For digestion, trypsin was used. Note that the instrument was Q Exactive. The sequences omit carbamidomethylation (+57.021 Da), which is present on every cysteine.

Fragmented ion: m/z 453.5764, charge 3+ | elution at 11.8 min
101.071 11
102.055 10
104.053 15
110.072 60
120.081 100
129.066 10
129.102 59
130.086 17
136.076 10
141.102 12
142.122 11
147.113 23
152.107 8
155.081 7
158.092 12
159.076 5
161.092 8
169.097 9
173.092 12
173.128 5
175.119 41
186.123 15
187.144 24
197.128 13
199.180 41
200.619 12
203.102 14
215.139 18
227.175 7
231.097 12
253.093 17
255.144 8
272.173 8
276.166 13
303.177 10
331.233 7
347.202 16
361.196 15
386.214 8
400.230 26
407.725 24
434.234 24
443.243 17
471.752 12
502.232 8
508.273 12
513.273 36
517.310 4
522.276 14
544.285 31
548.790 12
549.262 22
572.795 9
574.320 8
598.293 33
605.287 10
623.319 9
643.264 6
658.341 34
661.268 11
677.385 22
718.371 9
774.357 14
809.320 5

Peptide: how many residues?
Length: 13 residues.

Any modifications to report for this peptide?
No, none.

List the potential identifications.
LTEATGKPDDALK, probability 99%

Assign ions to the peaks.
imm E = 102.055, y1-H2O = 129.102, y1-NH3 = 130.086, y1 = 147.113, a2 = 187.144, b2-H2O = 197.128, b2 = 215.139, y3 = 331.233, y10^2+ = 508.273, y11^2+ = 572.795, b12-NH3^2+ = 598.293, y12^2+ = 623.319, y6 = 658.341